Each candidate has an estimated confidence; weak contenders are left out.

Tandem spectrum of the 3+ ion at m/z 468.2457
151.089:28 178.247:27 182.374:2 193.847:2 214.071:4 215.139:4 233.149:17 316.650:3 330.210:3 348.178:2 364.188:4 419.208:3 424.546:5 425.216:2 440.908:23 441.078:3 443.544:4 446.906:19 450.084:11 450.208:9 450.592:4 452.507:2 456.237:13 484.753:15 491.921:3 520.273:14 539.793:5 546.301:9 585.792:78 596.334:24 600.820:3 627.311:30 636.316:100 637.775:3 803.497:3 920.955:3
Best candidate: RIFEKM[+15.9949]FAMTL
Estimated probability: 0.99
Not ruled out: none in contention
Modified residues: oxidation on M6 | Elemental formula: C64H103N15O16S2 | Intensity explained: 56% | Cleavages seen: 5 of 10 | Protein: Nck-associated protein 1-like (NCKAP1L, P55160) | Residues the ladder does not order: R1-E4, K5-F7
Peak labels: b10++ at 636.316 | b9++ at 585.792 | b10-H2O++ at 627.311 | y2 at 233.149 | b7++ at 484.753 | b8++ at 520.273 | b4 at 546.301 | y2-H2O at 215.139 | y3 at 364.188

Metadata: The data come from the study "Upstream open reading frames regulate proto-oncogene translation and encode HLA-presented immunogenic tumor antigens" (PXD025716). This one is from Homo sapiens. Conditions of this sample: material: CD34-enriched hematopoietic progenitor cells from mobilized blood; clinical group: benign (no hematological malignancy); extract: HLA class I peptides (W6/32 immunoaffinity); method: nano-LC-MS/MS, Orbitrap Fusion Lumos, CID, positive. Digestion protocol: none (no protease). The technique used to fragment the peptides was CID.